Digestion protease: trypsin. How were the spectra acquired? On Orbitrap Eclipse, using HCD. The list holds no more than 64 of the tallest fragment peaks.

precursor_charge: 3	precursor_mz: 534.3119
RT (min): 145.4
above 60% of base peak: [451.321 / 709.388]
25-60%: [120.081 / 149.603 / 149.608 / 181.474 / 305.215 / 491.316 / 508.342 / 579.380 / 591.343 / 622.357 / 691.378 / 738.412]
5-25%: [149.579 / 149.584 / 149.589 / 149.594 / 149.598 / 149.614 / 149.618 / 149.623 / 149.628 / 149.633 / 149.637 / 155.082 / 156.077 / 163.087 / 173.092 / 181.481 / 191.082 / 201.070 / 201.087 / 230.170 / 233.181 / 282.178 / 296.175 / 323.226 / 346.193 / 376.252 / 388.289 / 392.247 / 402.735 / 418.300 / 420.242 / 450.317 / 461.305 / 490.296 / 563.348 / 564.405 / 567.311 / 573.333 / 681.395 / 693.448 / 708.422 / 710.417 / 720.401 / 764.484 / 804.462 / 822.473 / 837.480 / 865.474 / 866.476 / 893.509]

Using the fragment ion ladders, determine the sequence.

For precursor m/z 534.3119 and charge 3+: neutral mass 1599.914 Da.

y series, read from the C-terminus, starting from water plus a proton (19.018):
y1 451.321: +432.303 = K(+304.21)
y2 508.342: +57.021 = G
y3 579.380: +71.038 = A
y4 708.422: +129.042 = E
Gap between the last y ion and the whole peptide (MH+): 892.50 = unidentified residues

With a proton (1.007) as the starting point, the b ladder from the N-terminus reads:
b1 392.247: +391.240 = S with the terminal +304.21
b2 491.316: +99.069 = V
b3 622.357: +131.041 = M
b4 709.388: +87.031 = S
b5 822.473: +113.085 = L/I
b6 893.509: +71.036 = A

Answer: the peptide is [TMTpro]-SVMSLAEAGK[TMTpro], with calculated mass 1599.915 Da. Telling L from I takes more than these masses.

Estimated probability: 0.99
Identified fragments: 305.215: tag ion, 392.247: b1, 451.321: y1, 490.296: y7^2, 491.316: b2, 508.342: y2, 579.380: y3, 622.357: b3, 681.395: a4, 691.378: b4-H2O, 708.422: y4, 709.388: b4, 804.462: b5-H2O, 822.473: b5, 893.509: b6